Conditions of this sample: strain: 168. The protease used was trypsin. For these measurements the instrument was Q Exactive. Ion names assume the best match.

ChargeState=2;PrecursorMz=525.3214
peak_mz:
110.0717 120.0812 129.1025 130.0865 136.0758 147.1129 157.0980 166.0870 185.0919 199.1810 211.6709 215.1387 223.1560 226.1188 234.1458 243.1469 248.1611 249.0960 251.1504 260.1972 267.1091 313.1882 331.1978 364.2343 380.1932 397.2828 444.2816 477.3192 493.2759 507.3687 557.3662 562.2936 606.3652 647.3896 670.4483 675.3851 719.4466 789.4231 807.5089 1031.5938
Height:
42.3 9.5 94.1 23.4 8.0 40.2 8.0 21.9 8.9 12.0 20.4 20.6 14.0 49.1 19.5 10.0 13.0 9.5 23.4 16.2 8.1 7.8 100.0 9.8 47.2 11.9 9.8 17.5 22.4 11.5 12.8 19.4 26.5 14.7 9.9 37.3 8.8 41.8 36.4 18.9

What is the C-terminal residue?
Lysine, i.e. K.

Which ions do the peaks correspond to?
110.0717 immonium H, 129.1025 y(1)-H2O, 130.0865 y(1)-NH3, 147.1129 y(1), 157.0980 int(PS-CO), 185.0919 int(PS), 215.1387 a(2), 223.1560 int(HI-CO), 234.1458 y(2), 249.0960 int(EH-H2O), 251.1504 int(HI), 267.1091 int(EH), 313.1882 y(3)-H2O, 331.1978 y(3), 364.2343 int(HIL), 380.1932 b(3), 444.2816 y(4), 477.3192 int(HILI), 493.2759 b(4), 557.3662 y(5), 606.3652 b(5), 670.4483 y(6), 719.4466 b(6), 807.5089 y(7)

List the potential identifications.
IEHILIPSK (prob. 99%)

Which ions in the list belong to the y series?
y1, y2, y3, y4, y5, y6 and y7.

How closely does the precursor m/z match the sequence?
Taking 525.3213 as the calculated m/z, the error equals +0.2 ppm.

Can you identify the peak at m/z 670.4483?
The signal at m/z 670.4483 is annotated y(6): the last 6 residues (ILIPSK), charge 1+.

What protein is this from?
DEAD-box ATP-dependent RNA helicase CshB (cshB, P54475), residues 220 to 228.